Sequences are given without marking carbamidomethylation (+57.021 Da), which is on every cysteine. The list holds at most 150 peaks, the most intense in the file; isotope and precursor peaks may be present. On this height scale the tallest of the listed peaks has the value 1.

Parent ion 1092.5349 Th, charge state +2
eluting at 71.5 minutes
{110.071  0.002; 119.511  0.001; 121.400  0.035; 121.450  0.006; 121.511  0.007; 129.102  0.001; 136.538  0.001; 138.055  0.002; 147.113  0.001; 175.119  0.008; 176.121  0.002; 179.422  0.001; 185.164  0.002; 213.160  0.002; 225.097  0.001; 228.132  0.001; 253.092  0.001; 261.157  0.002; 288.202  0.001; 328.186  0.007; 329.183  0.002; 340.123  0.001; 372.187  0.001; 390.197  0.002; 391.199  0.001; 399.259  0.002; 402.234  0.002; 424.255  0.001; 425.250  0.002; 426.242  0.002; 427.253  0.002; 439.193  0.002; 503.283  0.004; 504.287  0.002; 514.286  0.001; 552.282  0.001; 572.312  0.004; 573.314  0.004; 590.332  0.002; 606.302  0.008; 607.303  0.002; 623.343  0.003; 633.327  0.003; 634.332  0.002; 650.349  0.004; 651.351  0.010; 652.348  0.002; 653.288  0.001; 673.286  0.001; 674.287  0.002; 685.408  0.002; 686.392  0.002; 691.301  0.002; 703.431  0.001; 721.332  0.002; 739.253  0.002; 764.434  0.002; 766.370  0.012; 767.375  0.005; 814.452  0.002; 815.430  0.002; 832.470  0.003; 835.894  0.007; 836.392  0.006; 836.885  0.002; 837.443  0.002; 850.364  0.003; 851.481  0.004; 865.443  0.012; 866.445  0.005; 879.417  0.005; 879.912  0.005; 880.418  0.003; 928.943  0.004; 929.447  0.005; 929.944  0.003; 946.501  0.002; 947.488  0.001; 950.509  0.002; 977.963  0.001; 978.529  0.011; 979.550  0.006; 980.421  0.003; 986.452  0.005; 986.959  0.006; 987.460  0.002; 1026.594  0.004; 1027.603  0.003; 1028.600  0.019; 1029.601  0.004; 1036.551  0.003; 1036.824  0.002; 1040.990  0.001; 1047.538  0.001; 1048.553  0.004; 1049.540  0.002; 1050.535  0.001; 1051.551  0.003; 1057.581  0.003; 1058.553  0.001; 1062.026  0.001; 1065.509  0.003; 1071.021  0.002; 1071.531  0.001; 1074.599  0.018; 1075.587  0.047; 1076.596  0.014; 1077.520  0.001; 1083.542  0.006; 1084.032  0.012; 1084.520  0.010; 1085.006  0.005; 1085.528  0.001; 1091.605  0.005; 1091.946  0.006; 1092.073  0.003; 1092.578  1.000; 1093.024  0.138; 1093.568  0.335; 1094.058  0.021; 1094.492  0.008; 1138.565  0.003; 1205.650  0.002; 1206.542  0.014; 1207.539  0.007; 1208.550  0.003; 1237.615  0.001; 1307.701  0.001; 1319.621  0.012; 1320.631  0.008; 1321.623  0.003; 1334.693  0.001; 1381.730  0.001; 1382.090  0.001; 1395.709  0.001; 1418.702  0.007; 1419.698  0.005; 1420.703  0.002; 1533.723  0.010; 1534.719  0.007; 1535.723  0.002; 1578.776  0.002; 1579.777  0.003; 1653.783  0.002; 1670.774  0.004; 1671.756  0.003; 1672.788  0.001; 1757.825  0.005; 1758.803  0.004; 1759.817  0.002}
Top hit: LVDVSHDVIINEEDCGTLR - 99%
PTMs: only the fixed ones
Chemical formula: C91H150N26O34S
Theoretical neutral mass: 2183.0528 Da
Explained intensity: 13%
Species: Bacteroides intestinalis
Order not fixed by the main ion series: L1-V2, I10-N11, C15-T17
Fragment ions:
* 1206.54 = y10
* 1084.03 = precursor-NH3^2+
* 1319.62 = y11
* 766.37 = b7
* 865.44 = b8
* 978.53 = b9
* 1533.72 = y13
* 651.35 = b6
* 1320.63 = y11 isotope
* 175.12 = y1
* 606.30 = y5
* 1207.54 = y10 isotope
* 1534.72 = y13 isotope
* 1418.70 = y12
* 328.19 = b3
* 835.89 = y14^2+
* 986.96 = y17^2+ isotope
* 836.39 = y14^2+ isotope
* 1083.54 = precursor-H2O^2+
* 866.45 = b8 isotope
* 879.42 = y15^2+
* 1419.70 = y12 isotope
* 929.45 = y16^2+ isotope
* 986.45 = y17^2+
* 767.38 = b7 isotope
* 1757.83 = y15
* 879.91 = y15^2+ isotope
* 1670.77 = y14
* 928.94 = y16^2+
* 850.36 = y7
* 633.33 = b6-H2O
* 929.94 = y16^2+ 2nd isotope
* 880.42 = y15^2+ 2nd isotope
* 1321.62 = y11 2nd isotope
* 1579.78 = b14 isotope
* 1208.55 = y10 2nd isotope
* 607.30 = y5 isotope
* 1578.78 = b14
* 1535.72 = y13 2nd isotope
* 652.35 = b6 isotope
* 110.07 = imm(H)
* 837.44 = a8
* 987.46 = y17^2+ 2nd isotope
* 721.33 = y6
* 439.19 = int DVSH
* 399.26 = a4
* 634.33 = b6-H2O isotope
* 213.16 = b2
* 1420.70 = y12 2nd isotope
* 185.16 = a2
* 176.12 = y1 isotope
* 427.25 = b4
* 1205.65 = b11
* 514.29 = b5
* 1334.69 = b12
* 340.12 = int SHD
* 288.20 = y2

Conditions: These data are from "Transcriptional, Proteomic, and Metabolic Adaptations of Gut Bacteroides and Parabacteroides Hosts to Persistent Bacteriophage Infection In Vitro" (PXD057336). Enzyme: trypsin. The peptide ions were fragmented by HCD; the mass spectrometer was Orbitrap Exploris 480.